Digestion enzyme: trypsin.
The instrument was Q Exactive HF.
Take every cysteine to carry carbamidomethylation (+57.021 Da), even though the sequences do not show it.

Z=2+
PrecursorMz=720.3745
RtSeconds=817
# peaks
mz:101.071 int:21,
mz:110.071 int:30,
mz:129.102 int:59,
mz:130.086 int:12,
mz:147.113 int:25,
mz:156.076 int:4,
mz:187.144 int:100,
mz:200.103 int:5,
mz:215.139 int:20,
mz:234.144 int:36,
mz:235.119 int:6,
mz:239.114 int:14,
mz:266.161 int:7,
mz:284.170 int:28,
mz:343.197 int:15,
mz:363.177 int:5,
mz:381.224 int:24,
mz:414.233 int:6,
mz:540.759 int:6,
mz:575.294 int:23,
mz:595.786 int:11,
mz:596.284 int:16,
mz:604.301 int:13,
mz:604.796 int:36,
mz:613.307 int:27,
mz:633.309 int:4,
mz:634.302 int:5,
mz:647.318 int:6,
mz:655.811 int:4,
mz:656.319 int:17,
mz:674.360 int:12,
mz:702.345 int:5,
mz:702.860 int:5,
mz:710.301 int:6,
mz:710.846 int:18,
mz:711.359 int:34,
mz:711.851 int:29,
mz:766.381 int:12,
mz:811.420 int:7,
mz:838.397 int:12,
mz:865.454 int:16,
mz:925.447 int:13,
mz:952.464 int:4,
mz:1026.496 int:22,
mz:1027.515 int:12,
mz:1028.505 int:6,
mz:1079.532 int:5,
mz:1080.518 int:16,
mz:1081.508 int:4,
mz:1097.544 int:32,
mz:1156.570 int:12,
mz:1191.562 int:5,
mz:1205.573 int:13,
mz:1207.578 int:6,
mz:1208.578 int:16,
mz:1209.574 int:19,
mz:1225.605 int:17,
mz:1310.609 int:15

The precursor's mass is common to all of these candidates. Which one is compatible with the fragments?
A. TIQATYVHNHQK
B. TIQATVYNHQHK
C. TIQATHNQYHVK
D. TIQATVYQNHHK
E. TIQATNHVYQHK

Answer: E, TIQATNHVYQHK.

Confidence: 0.99
Fragment matches: a(2) (187.144) | y(1)-H2O (129.102) | y(10)-NH3 2+ (604.796) | precursor-H2O 2+ (711.359) | y(9) (1097.544) | H immonium (110.071) | precursor-NH3 2+ (711.851) | y(2) (284.170) | y(10) 2+ (613.307) | y(1) (147.113) | y(4) (575.294) | y(8) (1026.496) | Q immonium (101.071) | b(2) (215.139) | y(10)-NH3 isotope (1209.574) | y(10) (1225.605) | y(10)-NH3 (1208.578) | b(8) (865.454) | y(9)-NH3 (1080.518) | b(3) (343.197) | y(10)-H2O 2+ (604.301) | y(7) (925.447) | b(7) (766.381) | y(5) (674.360) | y(1)-NH3 (130.086) | b(10) (1156.570) | y(6) (811.420) | y(2)-H2O (266.161) | b(9) (1028.505) | b(11) 2+ (647.318) | y(9)-NH3 2+ (540.759) | y(10)-H2O (1207.578) | b(4) (414.233) | y(9)-H2O (1079.532) | internal QA (200.103)